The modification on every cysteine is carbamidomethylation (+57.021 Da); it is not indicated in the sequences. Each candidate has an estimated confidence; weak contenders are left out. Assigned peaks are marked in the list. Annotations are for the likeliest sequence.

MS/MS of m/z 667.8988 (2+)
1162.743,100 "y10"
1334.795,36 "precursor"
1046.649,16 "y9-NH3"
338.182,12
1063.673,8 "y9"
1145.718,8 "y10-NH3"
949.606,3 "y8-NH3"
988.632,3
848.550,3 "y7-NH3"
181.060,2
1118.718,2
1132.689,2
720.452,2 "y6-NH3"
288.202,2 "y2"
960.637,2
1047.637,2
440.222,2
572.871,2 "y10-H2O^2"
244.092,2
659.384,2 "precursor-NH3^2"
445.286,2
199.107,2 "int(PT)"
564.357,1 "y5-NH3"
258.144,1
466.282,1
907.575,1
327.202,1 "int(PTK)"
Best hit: GDVPTKRPPVLR (confidence 90%)
PTMs: none
Monoisotopic mass: 1333.7830 Da
Precursor mass error: +0.0 ppm
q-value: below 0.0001
Neutral mass: 1333.783 Da
Residues whose order the peaks leave open: G1-D2, P4-V10, L11-R12

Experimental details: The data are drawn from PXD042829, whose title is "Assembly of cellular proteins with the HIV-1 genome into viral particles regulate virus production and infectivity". The sample was obtained from Homo sapiens. Recorded for this sample: strain: SupT1; material: Flag immunoprecipitate from cell lysate. Protein digestion was performed with trypsin. MS instrument: Q Exactive. Fragments with a clear isotope pattern were recalculated as singly charged ions.